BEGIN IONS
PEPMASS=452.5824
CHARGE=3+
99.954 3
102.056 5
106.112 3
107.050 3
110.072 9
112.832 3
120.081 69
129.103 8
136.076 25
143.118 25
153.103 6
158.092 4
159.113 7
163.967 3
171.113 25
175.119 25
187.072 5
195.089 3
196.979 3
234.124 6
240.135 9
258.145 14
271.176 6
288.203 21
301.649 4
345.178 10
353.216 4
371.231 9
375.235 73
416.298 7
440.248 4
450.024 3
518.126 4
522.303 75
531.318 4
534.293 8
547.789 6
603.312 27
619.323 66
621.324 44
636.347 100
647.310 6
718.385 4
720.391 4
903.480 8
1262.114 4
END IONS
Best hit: KELYSVNFSLR
Confidence: very high
Theoretical neutral mass: 1354.7245 Da; Precursor mass error: +0.6 ppm; Matched intensity: 77%; Cleavages seen: 9 of 10; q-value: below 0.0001; Organism: Nitrososphaera viennensis; Precursor neutral mass: 1354.725 Da
Peak labels:
102.056  imm E
120.081  imm F
136.076  imm Y
158.092  y1-NH3
175.119  y1
240.135  b2-H2O
258.145  b2
271.176  y2-NH3
288.203  y2
353.216  b3-H2O
371.231  b3
375.235  y3
522.303  y4
534.293  b4
603.312  b5-H2O
619.323  y5-NH3
621.324  b5
636.347  y5
718.385  y6-NH3
720.391  b6

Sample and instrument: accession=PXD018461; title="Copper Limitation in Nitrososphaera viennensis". The sample analysed here came from Nitrososphaera viennensis EN76. The sample: strain: EN76; material: cells; treatment: copper limitation (TETA chelator); time: 13 days; extract: TRIzol protein extract. Cleaved with trypsin. Acquisition was done on Q Exactive Plus. Charge deconvolution was applied to those fragments whose charge was readable.